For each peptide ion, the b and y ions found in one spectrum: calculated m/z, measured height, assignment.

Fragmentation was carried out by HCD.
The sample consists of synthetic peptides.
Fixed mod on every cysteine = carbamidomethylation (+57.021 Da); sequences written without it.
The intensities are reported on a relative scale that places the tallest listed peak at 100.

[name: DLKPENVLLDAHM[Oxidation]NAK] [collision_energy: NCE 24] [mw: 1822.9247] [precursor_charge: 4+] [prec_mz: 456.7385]
Peak m/z,Rel. Int.,Annotation
147.113,6,y1
218.150,1,y2
229.118,10,b2
292.158,1,b5^2+
305.817,2,y8^3+
308.647,3,y5^2+
332.193,1,y3
343.511,4,y9^3+
344.166,17,y6^2+
349.179,7,b6^2+
357.213,2,b3
376.534,2,y10^3+
398.714,3,b7^2+
401.679,20,y7^2+
455.256,1,b8^2+
457.563,4,y12^3+
458.221,100,y8^2+
479.228,4,y4
489.914,5,y13^3+
514.763,99,y9^2+
532.612,44,y14^3+
564.298,13,y10^2+
570.307,2,y15^3+
583.309,15,b5
616.287,5,y5
621.319,3,y11^2+
687.324,4,y6
697.352,41,b6
734.367,4,y13^2+
796.420,13,b7
798.414,2,y14^2+
802.351,10,y7
909.504,2,b8
915.435,3,y8

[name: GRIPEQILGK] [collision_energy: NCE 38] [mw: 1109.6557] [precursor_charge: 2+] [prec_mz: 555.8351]
Peak m/z,Rel. Int.,Annotation
147.113,22,y1
204.134,56,y2
214.130,9,b2
277.158,8,b5^2+
317.218,24,y3
327.214,11,b3
341.188,16,b6^2+
392.732,1,y7^2+
397.730,5,b7^2+
424.267,1,b4
430.302,4,y4
553.309,43,b5
558.361,1,y5
681.368,100,b6
687.404,1,y6
784.456,5,y7
794.452,50,b7
897.540,1,y8
907.536,16,b8
964.557,11,b9

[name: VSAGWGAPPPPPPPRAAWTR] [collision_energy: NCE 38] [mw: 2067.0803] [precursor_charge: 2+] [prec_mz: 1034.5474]
Peak m/z,Rel. Int.,Annotation
175.119,39,y1
558.267,5,b6
574.820,31,y10^2+
604.320,6,y5
623.346,72,y11^2+
629.304,14,b7
671.873,79,y12^2+
720.399,100,y13^2+
954.527,7,y8
1017.515,5,b11
1051.580,13,y9
1148.632,17,y10
1245.685,28,y11
1342.738,19,y12
1439.791,17,y13

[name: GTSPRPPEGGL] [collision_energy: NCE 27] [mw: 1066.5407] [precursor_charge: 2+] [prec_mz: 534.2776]
Peak m/z,Rel. Int.,Annotation
132.102,26,y1
159.076,13,b2
189.123,19,y2
246.108,1,b3
246.145,13,y3
298.661,1,b6^2+
411.727,46,y8^2+
440.220,1,b9^2+
455.243,38,y9^2+
468.730,7,b10^2+
472.240,2,y5
499.262,19,b5
505.767,1,y10^2+
569.293,41,y6
596.315,1,b6
725.394,8,y7
822.447,100,y8
879.432,17,b9
909.479,47,y9
936.453,23,b10

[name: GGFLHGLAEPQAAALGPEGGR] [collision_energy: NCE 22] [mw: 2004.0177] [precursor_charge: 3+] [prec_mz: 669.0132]
Peak m/z,Rel. Int.,Annotation
175.119,1,y1
258.132,5,y5^2+
286.643,1,y6^2+
289.162,3,y3
343.185,5,y7^2+
378.704,3,y8^2+
414.222,2,y9^2+
441.727,1,b9^2+
449.741,1,y10^2+
490.253,2,b10^2+
512.262,1,b5
515.257,45,y5
554.283,15,b11^2+
562.296,22,y12^2+
572.279,100,y6
589.801,41,b12^2+
625.320,62,b13^2+
626.818,4,y13^2+
660.838,93,b14^2+
662.336,4,y14^2+
682.367,3,b7
685.363,35,y7
717.380,26,b15^2+
718.878,1,y15^2+
745.891,23,b16^2+
747.389,1,y16^2+
753.404,4,b8
756.400,24,y8
827.437,14,y9
882.447,21,b9
898.474,9,y10
1107.558,3,b11
1178.595,2,b12
1320.670,3,b14

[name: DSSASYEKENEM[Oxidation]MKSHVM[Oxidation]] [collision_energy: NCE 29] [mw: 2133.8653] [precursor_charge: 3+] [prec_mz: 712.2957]
Peak m/z,Rel. Int.,Annotation
166.053,43,y1
203.066,23,b2
265.122,21,y2
290.098,11,b3
361.135,8,b4
402.181,8,y3
448.195,11,y7^2+
489.213,10,y4
512.717,4,y8^2+
569.738,6,y9^2+
617.308,10,y5
620.752,7,b11^2+
634.259,3,y10^2+
698.307,18,y11^2+
748.348,10,y6
762.828,32,y12^2+
844.360,52,y13^2+
887.876,100,y14^2+
895.383,6,y7
923.394,46,y15^2+
935.883,20,b16^2+
966.910,32,y16^2+
985.417,12,b17^2+
997.411,5,b9
1138.469,5,y9

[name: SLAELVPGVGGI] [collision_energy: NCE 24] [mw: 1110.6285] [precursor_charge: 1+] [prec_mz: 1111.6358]
Peak m/z,Rel. Int.,Annotation
272.160,1,b3
345.213,1,y4
401.203,1,b4
402.235,1,y5
499.287,100,y6
514.287,7,b5
598.356,6,y7
613.356,18,b6
710.408,1,b7
711.440,1,y8
767.430,2,b8
840.483,1,y9
866.498,17,b9
911.520,1,y10
923.520,3,b10
980.541,2,b11

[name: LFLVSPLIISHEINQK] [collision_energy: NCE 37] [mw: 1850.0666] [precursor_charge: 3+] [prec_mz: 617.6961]
Peak m/z,Rel. Int.,Annotation
147.113,8,y1
261.160,100,b2
275.171,6,y2
374.244,14,b3
384.704,3,y6^2+
389.214,19,y3
428.220,5,y7^2+
484.762,5,y8^2+
502.298,15,y4
541.304,14,y9^2+
597.846,6,y10^2+
631.341,15,y5
646.372,38,y11^2+
689.888,25,y12^2+
739.422,4,y13^2+
768.400,22,y6
795.964,3,y14^2+
855.432,51,y7
968.516,57,y8
1081.600,26,y9
1194.684,10,y10
1291.737,18,y11
1378.769,9,y12
1477.837,1,y13